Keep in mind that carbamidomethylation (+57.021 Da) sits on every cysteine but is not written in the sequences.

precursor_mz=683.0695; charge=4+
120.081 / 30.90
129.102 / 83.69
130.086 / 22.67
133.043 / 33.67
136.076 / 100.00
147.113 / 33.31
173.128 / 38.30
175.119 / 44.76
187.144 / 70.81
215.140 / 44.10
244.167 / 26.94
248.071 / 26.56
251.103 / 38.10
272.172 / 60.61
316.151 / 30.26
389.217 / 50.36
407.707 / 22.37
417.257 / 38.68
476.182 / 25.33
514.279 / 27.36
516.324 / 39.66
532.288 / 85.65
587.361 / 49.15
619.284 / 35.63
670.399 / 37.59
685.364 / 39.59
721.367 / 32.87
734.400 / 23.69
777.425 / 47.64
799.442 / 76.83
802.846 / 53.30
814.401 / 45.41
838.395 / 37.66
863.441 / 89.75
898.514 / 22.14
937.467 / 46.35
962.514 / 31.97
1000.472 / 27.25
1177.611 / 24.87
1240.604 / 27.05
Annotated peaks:
y(1) +R	175.119
y(3) +NK	417.257
y(4) +V	516.324
y(5) +A	587.361
y(6) +M(ox)	734.400
y(7) +E	863.441
y(8) +V	962.514
y(10) +DY	1240.604
b(6)	685.364
b(7) +E	814.401
b(7) 2+	407.707
b(9) +EG	1000.472
b(14) 2+	802.846
y(6)-CH4SO	670.399
y(7)-CH4SO	799.442
y(8)-CH4SO	898.514
internal SID	316.151
internal CSID	476.182
imm. C(cam)	133.043
imm. Y	136.076
What it could be:
1. KLRGDDEEGECSIDYVEM(ox)AVNKR [99%]
Modifications: oxidation on M18 | Molecular formula: C111H181N33O43S2 | Error: +2.1 ppm | Share of listed intensity explained: 50% | Observed mass: 2728.249 Da | Order not fixed by the main ion series: K1-D6, E8-G9, E10-I13, N21-K22

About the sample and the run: The sample comes from Homo sapiens. Sample conditions: clinical group: histologically normal; time: fetal; material: liver; extract: basic reversed-phase peptide fractionation; method: basic reversed-phase fractionation, LTQ Orbitrap Elite; fraction: 23. The digest was prepared with trypsin. Fragmentation by HCD.